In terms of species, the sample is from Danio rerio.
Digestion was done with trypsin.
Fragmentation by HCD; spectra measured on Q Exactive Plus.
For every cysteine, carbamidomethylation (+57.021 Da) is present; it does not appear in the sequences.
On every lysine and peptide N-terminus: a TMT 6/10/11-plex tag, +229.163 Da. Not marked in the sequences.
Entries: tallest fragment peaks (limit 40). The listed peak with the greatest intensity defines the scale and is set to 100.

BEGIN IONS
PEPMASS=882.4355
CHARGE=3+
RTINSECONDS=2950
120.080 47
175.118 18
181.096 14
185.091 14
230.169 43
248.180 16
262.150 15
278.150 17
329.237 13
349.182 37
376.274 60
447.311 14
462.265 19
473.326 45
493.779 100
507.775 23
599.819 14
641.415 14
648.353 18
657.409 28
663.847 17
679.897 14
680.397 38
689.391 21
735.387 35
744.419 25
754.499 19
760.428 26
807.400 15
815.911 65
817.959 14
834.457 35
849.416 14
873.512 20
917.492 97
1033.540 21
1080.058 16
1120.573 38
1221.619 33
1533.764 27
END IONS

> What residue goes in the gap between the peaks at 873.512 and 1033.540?
The two peaks differ by 160.028; this matches cysteine (C) with carbamidomethylation, residue mass 160.031.

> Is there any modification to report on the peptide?
Yes, it has phosphorylation on T7.

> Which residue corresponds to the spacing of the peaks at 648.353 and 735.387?
The residue mass of serine (S) is 87.032, which matches the gap of 87.034.

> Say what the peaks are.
{"y1": 175.118, "PS internal": 185.091, "intact tag": 230.169, "y2": 262.150, "b1": 329.237, "y3": 349.182, "y4": 462.265, "b4": 648.353, "y6": 689.391, "b5": 735.387, "y7": 760.428, "y15-NH3(2+)": 807.400, "y15(2+)": 815.911, "b6": 834.457, "y8": 873.512, "b7-H3PO4": 917.492, "y9": 1033.540, "y10": 1120.573, "y11": 1221.619, "y14": 1533.764}

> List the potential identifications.
VMTSSVT[Phospho]PPSQTSCLANLLSSR (confident)

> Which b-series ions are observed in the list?
b1, b4, b5 and b6.

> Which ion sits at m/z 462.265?
The identity of the m/z 462.265 peak is y4: the last 4 residues (LSSR), charge 1+.

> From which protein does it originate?
Carbohydrate-responsive element-binding protein-like (mlxipl, A0A0R5P9V6), residues 547 to 568.

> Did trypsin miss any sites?
None present.